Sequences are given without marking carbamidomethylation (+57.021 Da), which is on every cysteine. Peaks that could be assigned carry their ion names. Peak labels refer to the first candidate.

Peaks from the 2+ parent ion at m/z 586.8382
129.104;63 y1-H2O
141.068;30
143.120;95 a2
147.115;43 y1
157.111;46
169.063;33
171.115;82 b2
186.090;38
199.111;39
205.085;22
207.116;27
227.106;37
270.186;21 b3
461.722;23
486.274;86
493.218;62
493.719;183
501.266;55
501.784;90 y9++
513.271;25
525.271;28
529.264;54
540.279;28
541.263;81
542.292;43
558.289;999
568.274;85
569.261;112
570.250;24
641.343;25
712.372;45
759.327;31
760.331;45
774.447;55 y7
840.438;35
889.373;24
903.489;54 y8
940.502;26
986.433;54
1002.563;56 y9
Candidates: {"AVVEAEKEVAK": "probable"}
PTMs: none
Chemical formula: C51H89N13O18
Monoisotopic mass: 1171.6449 Da
Explained intensity: 19%
Backbone bonds with an ion: 4 of 10
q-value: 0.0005
Residues the ladder does not order: A1-V2, A5-A10

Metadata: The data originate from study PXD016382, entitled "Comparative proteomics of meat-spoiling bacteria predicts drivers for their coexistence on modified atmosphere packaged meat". Sample details: material: bacterial cells; medium: meat simulation medium; time: exponential growth phase. Proteins were proteolysed with trypsin. Note that the data were acquired on Q Exactive HF-X with HCD fragmentation.